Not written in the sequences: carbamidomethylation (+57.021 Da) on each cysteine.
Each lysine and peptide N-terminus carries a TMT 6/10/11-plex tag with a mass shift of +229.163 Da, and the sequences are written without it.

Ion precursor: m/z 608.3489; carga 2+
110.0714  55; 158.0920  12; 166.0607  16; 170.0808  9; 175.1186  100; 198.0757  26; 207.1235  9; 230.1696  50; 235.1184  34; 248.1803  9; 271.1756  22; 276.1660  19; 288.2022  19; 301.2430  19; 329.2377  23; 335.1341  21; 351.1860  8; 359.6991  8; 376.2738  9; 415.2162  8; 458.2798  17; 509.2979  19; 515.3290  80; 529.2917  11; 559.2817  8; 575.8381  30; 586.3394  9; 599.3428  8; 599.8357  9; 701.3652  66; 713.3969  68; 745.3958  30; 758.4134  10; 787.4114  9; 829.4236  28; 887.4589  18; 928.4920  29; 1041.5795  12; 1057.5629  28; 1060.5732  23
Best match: VEQDQVIR - very high
Formula: C49[13C]4H91N14[15N]O17; Mass error: +0.9 ppm; Bonds covered: 7 of 7; Protein's organism: Oceanidesulfovibrio marinus; Precursor neutral mass: 1214.683 Da
Assigned peaks: 175.1186 -> y(1)+; 288.2022 -> y(2)+; 515.3290 -> y(4)+; 758.4134 -> y(6)+; 887.4589 -> y(7)+; 329.2377 -> b(1)+; 458.2798 -> b(2)+; 586.3394 -> b(3)+; 701.3652 -> b(4)+; 829.4236 -> b(5)+; 928.4920 -> b(6)+; 1041.5795 -> b(7)+; 158.0920 -> y(1)-NH3+; 271.1756 -> y(2)-NH3+; 301.2430 -> a(1)+; 599.3428 -> prec-H2O++; 599.8357 -> prec-NH3++; 230.1696 -> tag ion

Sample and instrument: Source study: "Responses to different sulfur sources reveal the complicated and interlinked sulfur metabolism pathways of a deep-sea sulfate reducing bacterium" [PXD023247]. The sample was sourced from Oceanidesulfovibrio marinus. Experimental condition: run type: fraction series; strain: CS1; material: cells. Digested with trypsin. Setup: Q Exactive Plus, HCD.